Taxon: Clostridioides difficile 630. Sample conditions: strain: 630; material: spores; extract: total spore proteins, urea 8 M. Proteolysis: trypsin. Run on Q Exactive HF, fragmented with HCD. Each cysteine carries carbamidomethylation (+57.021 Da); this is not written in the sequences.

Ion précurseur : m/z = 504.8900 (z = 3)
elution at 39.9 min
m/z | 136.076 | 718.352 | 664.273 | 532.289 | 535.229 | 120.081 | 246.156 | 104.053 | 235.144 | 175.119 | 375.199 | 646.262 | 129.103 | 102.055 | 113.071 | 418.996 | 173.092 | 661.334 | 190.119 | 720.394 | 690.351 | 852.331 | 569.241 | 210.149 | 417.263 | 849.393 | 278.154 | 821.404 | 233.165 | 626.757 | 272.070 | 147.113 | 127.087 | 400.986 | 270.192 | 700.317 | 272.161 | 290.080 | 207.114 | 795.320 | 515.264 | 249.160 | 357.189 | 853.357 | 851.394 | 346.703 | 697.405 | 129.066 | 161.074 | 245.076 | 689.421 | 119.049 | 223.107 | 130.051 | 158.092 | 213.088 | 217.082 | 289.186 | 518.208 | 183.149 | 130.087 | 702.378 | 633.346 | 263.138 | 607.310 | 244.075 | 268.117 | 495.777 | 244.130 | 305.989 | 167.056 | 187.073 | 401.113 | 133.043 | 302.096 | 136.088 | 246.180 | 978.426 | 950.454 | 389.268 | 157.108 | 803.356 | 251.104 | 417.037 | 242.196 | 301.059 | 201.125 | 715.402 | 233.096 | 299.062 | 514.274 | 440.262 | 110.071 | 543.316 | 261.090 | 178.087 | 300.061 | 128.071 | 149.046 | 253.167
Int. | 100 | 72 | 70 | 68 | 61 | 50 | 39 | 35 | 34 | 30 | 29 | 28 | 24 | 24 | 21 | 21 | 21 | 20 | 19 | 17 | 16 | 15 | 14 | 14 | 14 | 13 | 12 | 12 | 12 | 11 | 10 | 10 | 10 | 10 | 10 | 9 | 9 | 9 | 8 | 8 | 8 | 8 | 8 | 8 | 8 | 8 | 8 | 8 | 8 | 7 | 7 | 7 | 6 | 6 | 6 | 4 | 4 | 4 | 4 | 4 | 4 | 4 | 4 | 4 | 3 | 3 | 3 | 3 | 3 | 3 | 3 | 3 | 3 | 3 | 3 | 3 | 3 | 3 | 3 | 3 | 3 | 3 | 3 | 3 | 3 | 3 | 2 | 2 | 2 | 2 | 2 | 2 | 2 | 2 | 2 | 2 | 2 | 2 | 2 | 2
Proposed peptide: RLFDEGMECEAR, probability 99%
Mods: only the fixed ones; Elemental formula: C61H97N19O22S2; Calculated monoisotopic mass: 1511.6497 Da; Error: -1.0 ppm; Protein: Uncharacterized protein (CD630_15810, Q186D6); Neutral mass: 1511.648 Da; Stretches of unproven order: R1-L2
Labelled peaks:
| m/z | ion |
|---|---|
| 102.06 | imm E |
| 104.05 | imm M |
| 120.08 | imm F |
| 127.09 | b2-17^2 |
| 133.04 | imm C(cam) |
| 157.11 | y1-18 |
| 158.09 | y1-17 |
| 175.12 | y1 |
| 187.07 | EG internal |
| 217.08 | DE-28 internal |
| 233.10 | ME-28 internal |
| 242.20 | a2 |
| 245.08 | DE internal |
| 246.16 | y2 |
| 253.17 | b2-17 |
| 261.09 | ME internal |
| 268.12 | y4^2 |
| 270.19 | b2 |
| 272.07 | EC-18 internal |
| 290.08 | EC internal |
| 302.10 | DEG internal |
| 357.19 | y3-18 |
| 375.20 | y3 |
| 389.27 | a3 |
| 417.26 | b3 |
| 514.27 | b4-18 |
| 515.26 | b4-17 |
| 518.21 | y4-17 |
| 532.29 | b4 |
| 535.23 | y4 |
| 646.26 | y5-18 |
| 661.33 | b5 |
| 664.27 | y5 |
| 718.35 | b6 |
| 795.32 | y6 |
| 849.39 | b7 |
| 852.33 | y7 |